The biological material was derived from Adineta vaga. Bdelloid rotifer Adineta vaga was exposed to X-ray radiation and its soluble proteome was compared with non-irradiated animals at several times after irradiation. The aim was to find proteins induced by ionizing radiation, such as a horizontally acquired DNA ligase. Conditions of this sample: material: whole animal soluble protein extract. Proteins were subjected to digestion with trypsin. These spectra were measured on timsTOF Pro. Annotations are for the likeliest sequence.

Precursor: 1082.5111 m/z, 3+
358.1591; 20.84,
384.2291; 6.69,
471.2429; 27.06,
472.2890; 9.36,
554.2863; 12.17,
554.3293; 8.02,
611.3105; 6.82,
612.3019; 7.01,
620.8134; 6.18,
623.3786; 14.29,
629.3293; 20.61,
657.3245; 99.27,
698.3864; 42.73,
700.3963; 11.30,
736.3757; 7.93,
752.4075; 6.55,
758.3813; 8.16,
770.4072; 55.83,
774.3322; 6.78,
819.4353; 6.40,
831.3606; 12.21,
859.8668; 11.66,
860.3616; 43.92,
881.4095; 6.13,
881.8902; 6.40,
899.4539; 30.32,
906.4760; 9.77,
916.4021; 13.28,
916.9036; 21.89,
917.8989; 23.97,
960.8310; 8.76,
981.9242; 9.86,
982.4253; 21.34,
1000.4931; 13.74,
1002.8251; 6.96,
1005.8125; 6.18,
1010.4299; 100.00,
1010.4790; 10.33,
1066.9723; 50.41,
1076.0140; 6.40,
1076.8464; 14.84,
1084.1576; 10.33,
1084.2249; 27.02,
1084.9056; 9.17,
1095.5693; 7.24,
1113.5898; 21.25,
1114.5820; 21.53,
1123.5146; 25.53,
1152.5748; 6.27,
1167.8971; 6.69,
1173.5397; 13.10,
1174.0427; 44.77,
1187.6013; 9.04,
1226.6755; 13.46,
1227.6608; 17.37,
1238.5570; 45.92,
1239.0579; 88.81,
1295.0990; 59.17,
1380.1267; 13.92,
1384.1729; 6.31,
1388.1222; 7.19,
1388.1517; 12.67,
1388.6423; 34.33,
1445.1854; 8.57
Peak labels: 859.8668 -> y15^2, 916.4021 -> y16^2 +I, 981.9242 -> y17^2 +M, 1010.4299 -> y18^2 +G, 1066.9723 -> y19^2 +L, 1123.5146 -> y20^2 +L, 1174.0427 -> y21^2 +T, 1238.5570 -> y22^2 +E, 1295.0990 -> y23^2 +L, 1388.1222 -> y24^2 +W, 358.1591 -> b3 +LDE, 471.2429 -> b4 +L, 657.3245 -> b5 +W, 770.4072 -> b6 +L, 899.4539 -> b7 +E, 1000.4931 -> b8 +T, 1113.5898 -> b9 +L, 1226.6755 -> b10 +L, 1173.5397 -> b20^2, 752.4075 -> b6-18, 1095.5693 -> b9-18, 629.3293 -> a5, 1076.8464 -> precursor-17^3, 916.9036 -> y16^2 iso1, 982.4253 -> y17^2 iso1, 1239.0579 -> y22^2 iso1
Candidate peptides:
  LDELWLETLLGMIGDC[Carbamidomethyl]FSHDSDPEPLS[Formyl]K, very weak
Precursor neutral mass: 3244.511 Da